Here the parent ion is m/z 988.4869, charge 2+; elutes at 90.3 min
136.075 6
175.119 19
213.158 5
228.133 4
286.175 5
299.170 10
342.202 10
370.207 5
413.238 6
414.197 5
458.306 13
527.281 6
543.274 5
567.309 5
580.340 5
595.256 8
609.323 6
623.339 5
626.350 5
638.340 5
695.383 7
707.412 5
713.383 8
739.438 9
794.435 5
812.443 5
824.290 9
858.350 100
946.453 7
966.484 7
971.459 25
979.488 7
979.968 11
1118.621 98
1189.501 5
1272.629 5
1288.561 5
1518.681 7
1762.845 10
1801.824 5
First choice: [Carbamidomethyl]-RPSANC[Carbamidomethyl]DPYAVTEAIVR, probability 30%
Neutral mass: 1974.959 Da
Identified fragments: 858.350 b7+; 1118.621 y10+; 175.119 y1+; 458.306 y4+; 979.968 prec-NH3++; 1762.845 y16+; 595.256 b10++; 979.488 prec-H2O++; 1518.681 b13+; 136.075 Y immonium; 413.238 int(EAIV); 1801.824 b16+; 1189.501 b10+; 213.158 int(IV); 1288.561 b11+

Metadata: In terms of species, the sample is from Mus musculus. Sample details: genotype: wild type. Protein digestion was performed with trypsin. Instrument: Q Exactive Plus; fragmentation: HCD.